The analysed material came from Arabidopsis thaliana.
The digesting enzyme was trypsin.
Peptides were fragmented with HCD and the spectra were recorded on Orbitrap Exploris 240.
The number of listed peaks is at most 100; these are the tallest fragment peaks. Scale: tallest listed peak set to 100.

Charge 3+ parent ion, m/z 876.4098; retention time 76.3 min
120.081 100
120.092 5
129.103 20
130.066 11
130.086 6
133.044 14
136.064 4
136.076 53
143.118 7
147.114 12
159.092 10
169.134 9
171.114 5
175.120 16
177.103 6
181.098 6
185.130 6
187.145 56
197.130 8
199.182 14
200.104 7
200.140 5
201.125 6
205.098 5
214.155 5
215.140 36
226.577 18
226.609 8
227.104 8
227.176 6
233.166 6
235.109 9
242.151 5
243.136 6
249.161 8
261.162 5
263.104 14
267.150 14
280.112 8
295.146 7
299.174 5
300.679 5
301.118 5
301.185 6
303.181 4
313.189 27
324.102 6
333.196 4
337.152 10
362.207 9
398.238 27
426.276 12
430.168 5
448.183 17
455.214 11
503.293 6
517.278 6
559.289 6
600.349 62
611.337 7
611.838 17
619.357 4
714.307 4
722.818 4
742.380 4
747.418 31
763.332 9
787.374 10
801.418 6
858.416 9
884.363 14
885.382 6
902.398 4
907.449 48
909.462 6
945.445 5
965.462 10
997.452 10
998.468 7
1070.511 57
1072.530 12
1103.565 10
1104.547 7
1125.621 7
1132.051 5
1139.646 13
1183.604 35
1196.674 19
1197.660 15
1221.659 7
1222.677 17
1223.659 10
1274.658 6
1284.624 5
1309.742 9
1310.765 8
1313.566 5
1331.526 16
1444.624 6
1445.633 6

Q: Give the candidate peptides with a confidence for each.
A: FDGQPELDEEGNILYC(cam)FPSLQR
How sure: 99%

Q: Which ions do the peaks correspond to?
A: 120.081 [Imm-F], 133.044 [Imm-C(cam)], 136.076 [Imm-Y], 175.120 [y_1], 199.182 [internal IL-CO], 201.125 [internal SL], 214.155 [internal LQ-CO], 215.140 [internal EL-CO], 227.104 [internal PE], 227.176 [internal IL], 235.109 [a_2], 242.151 [internal LQ], 243.136 [internal EL], 263.104 [b_2], 300.679 [y_5++], 301.118 [internal DGQ], 303.181 [y_2], 324.102 [internal YC(cam)], 398.238 [internal GNIL], 430.168 [b_4-H2O], 448.183 [b_4], 455.214 [internal PELD], 503.293 [y_4], 600.349 [y_5], 747.418 [y_6], 787.374 [b_7], 902.398 [b_8], 907.449 [y_7], 1070.511 [y_8], 1183.604 [y_9], 1331.526 [b_12], 1444.624 [b_13], 1445.633 [b_13 M+1]

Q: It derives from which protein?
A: Uncharacterized protein At5g03900, chloroplastic (At5g03900, Q8GW20), residues 323 to 344 (shared; other genes: 1).

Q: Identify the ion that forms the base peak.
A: m/z 120.081 is labelled Imm-F, which refers to the immonium ion of phenylalanine.

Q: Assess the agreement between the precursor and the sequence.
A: From the calculated m/z, 876.4076, an error of +2.5 ppm follows.